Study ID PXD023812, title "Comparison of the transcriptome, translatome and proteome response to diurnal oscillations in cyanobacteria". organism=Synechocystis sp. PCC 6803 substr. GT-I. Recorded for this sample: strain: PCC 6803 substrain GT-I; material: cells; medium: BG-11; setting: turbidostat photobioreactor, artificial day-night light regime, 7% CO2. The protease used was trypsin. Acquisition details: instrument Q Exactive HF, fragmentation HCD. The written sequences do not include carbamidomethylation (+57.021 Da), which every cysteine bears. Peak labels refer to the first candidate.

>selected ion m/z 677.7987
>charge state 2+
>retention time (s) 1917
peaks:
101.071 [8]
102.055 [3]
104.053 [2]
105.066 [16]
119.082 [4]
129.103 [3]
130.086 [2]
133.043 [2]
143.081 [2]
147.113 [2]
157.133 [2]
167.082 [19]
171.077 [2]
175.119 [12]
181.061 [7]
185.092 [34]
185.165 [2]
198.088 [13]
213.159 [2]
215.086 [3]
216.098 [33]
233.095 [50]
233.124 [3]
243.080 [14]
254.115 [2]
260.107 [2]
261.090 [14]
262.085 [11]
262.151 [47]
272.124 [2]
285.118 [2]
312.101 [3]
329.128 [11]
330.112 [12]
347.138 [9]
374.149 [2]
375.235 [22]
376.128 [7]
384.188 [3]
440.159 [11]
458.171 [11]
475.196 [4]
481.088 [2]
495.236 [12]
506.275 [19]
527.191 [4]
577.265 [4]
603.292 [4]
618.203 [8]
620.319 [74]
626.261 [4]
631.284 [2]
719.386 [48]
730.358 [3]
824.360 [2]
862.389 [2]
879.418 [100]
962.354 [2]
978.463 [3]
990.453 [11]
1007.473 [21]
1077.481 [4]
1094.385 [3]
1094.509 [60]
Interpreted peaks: 175.119: y1; 262.151: y2; 375.235: y3; 506.275: y4; 620.319: y5; 719.386: y6; 879.418: y7; 1007.473: y8; 1094.509: y9; 261.090: b2; 603.292: y5-NH3; 862.389: y7-NH3; 990.453: y8-NH3; 495.236: y8-H2O++; 1077.481: y9-NH3; 243.080: b2-H2O; 330.112: b3-H2O; 458.171: b4-H2O; 618.203: b5-H2O; 962.354: b8-H2O; 102.055: a1; 233.095: a2; 198.088: internal SQ-H2O; 216.098: internal SQ; 260.107: internal CV; 329.128: internal MSQ-H2O; 347.138: internal MSQ; 374.149: internal CVN; 376.128: internal SQC; 475.196: internal SQCV; 101.071: immonium Q; 104.053: immonium M; 133.043: immonium C(cam)
Peptide call: EMSQCVNMISR
Match probability: 99%
Modifications: only the fixed ones; Precursor error: -0.8 ppm; Intensity explained: 80%; Backbone bonds with an ion: 9 of 10; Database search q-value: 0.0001; Species: Synechocystis sp.; Neutral mass: 1353.583 Da